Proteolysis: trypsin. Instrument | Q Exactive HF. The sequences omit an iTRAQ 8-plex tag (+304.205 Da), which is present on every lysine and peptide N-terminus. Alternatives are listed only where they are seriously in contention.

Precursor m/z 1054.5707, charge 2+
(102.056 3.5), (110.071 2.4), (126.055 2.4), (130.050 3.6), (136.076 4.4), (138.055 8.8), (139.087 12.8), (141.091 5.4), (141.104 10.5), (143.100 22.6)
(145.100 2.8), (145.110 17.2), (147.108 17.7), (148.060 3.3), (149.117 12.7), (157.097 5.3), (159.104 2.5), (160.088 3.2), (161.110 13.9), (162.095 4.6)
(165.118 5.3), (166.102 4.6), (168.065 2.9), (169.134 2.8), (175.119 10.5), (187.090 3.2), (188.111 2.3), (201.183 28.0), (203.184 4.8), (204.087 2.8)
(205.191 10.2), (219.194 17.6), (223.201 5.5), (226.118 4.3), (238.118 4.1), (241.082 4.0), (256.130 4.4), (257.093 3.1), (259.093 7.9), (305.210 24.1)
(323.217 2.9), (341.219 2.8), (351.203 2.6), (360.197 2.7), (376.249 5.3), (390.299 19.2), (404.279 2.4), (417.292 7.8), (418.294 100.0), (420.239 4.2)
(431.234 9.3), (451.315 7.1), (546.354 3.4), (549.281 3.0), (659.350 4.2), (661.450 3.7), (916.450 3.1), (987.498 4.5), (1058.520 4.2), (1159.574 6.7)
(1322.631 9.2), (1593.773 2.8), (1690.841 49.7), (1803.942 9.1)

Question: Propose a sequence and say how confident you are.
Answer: LPGTIYTAAQEVEAAGGR - confident

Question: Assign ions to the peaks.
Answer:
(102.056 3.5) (imm E), (110.071 2.4) (?), (126.055 2.4) (?), (130.050 3.6) (?), (136.076 4.4) (imm Y), (138.055 8.8) (?), (139.087 12.8) (?), (141.091 5.4) (?), (141.104 10.5) (?), (143.100 22.6) (?)
(145.100 2.8) (?), (145.110 17.2) (?), (147.108 17.7) (?), (148.060 3.3) (?), (149.117 12.7) (?), (157.097 5.3) (?), (159.104 2.5) (?), (160.088 3.2) (?), (161.110 13.9) (?), (162.095 4.6) (?)
(165.118 5.3) (?), (166.102 4.6) (?), (168.065 2.9) (?), (169.134 2.8) (?), (175.119 10.5) (y1), (187.090 3.2) (?), (188.111 2.3) (?), (201.183 28.0) (?), (203.184 4.8) (?), (204.087 2.8) (?)
(205.191 10.2) (?), (219.194 17.6) (?), (223.201 5.5) (?), (226.118 4.3) (?), (238.118 4.1) (internal-PGT-H2O), (241.082 4.0) (?), (256.130 4.4) (internal-PGT), (257.093 3.1) (?), (259.093 7.9) (?), (305.210 24.1) (?)
(323.217 2.9) (?), (341.219 2.8) (?), (351.203 2.6) (?), (360.197 2.7) (y4), (376.249 5.3) (?), (390.299 19.2) (a1), (404.279 2.4) (?), (417.292 7.8) (?), (418.294 100.0) (b1), (420.239 4.2) (?)
(431.234 9.3) (y5), (451.315 7.1) (?), (546.354 3.4) (?), (549.281 3.0) (?), (659.350 4.2) (y7), (661.450 3.7) (?), (916.450 3.1) (y9), (987.498 4.5) (y10), (1058.520 4.2) (y11), (1159.574 6.7) (y12)
(1322.631 9.2) (y13), (1593.773 2.8) (y16), (1690.841 49.7) (y17), (1803.942 9.1) (?)

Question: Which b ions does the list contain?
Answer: b1.

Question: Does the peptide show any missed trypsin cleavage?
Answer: The peptide contains none.

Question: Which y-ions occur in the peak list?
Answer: y1, y4, y5, y7, y9, y10, y11, y12, y13, y16 and y17.